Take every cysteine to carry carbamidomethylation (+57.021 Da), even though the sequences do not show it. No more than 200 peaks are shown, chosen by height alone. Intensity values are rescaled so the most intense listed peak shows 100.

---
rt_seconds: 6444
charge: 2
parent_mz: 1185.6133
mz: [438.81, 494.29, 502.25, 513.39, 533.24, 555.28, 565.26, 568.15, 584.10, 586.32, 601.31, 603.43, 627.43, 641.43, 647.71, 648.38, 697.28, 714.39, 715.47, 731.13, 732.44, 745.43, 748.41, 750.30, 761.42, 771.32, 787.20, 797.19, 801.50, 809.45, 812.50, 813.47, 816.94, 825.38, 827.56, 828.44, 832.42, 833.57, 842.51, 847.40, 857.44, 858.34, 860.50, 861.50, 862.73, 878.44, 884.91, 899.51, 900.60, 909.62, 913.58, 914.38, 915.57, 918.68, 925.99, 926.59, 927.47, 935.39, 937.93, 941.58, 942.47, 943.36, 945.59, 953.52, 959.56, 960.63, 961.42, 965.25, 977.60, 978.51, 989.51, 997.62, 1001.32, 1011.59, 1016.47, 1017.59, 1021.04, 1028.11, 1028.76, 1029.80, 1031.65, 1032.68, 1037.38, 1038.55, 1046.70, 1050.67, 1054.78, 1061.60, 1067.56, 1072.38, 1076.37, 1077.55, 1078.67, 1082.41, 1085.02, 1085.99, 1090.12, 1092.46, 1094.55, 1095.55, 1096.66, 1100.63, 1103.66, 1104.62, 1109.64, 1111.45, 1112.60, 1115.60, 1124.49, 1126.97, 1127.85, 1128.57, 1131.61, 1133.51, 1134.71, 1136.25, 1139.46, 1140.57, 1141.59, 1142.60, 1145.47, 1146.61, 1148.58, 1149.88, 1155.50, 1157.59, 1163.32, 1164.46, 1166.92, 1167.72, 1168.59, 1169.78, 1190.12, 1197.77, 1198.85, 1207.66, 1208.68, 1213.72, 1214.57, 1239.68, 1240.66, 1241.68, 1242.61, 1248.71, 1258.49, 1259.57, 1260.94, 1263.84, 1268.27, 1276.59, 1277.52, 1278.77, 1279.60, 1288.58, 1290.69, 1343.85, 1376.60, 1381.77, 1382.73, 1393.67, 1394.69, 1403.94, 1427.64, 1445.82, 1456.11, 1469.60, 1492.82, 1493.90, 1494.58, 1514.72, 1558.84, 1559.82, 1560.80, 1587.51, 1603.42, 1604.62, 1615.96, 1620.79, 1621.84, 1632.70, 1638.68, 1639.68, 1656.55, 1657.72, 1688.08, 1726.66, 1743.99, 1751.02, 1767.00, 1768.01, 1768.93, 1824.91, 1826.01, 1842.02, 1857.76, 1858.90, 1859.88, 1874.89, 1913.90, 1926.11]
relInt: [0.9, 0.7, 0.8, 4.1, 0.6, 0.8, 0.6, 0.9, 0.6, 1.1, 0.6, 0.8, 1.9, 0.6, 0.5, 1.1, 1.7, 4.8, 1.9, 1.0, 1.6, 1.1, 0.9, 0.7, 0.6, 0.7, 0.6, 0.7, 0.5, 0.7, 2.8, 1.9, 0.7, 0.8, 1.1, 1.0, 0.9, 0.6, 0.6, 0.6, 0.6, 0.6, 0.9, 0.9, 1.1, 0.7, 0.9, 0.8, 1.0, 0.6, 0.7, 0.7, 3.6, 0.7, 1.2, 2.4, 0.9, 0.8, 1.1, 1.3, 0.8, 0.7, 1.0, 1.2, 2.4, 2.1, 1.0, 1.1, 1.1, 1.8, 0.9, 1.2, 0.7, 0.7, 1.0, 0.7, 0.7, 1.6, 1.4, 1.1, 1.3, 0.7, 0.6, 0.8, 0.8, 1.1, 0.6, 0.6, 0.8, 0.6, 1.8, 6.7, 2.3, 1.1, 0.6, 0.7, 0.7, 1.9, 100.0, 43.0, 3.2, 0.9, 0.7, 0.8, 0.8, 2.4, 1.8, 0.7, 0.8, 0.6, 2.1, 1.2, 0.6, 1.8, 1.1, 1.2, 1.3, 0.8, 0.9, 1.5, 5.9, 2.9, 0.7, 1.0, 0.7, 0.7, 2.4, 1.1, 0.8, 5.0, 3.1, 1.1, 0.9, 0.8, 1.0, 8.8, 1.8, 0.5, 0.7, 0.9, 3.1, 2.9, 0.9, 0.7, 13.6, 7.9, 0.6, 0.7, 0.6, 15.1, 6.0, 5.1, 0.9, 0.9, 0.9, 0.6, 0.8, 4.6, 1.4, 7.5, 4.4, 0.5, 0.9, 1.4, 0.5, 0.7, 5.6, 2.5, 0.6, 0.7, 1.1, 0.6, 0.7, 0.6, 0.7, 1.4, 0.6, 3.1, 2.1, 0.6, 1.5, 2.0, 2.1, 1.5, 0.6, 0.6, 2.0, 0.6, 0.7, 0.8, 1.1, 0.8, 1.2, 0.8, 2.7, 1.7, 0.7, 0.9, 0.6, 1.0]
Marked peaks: 513.39 y4+; 812.50 y7+; 926.59 y8+; 1094.55 y10+; 1207.66 y11+; 1278.77 y12+; 1393.67 y13+; 1492.82 y14+; 1620.79 y15+; 1276.59 b12+; 1857.76 b18+; 1077.55 y10-NH3+; 959.56 b9-H2O+; 1145.47 b11-H2O+; 1258.49 b12-H2O+; 813.47 y7+ iso1; 927.47 y8+ iso1; 1078.67 y10-NH3+ iso1; 1095.55 y10+ iso1; 1208.68 y11+ iso1; 1277.52 b12+ iso1; 1279.60 y12+ iso1; 1394.69 y13+ iso1; 1493.90 y14+ iso1; 1621.84 y15+ iso1; 1858.90 b18+ iso1
Best match: TETITGFQVDAIPANGQNPIQR
Est. probability: 99%
Chemical formula: C102H164N30O35
Theoretical neutral mass: 2369.1975 Da
Mass error: +6.1 ppm
Bonds covered: 9 of 21
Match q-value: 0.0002
Observed mass: 2369.212 Da
Order not fixed by the main ion series: T1-F7, P13-A14, G16-N18, P19-R22

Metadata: Origin (species): Canis lupus familiaris. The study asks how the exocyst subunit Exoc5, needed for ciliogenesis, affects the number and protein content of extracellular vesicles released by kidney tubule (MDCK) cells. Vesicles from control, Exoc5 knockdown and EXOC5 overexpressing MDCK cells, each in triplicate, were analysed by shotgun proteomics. Digestion protease: trypsin. Which instrument? LTQ Orbitrap Elite. Fragment masses are of low resolution, good to about 0.5 m/z.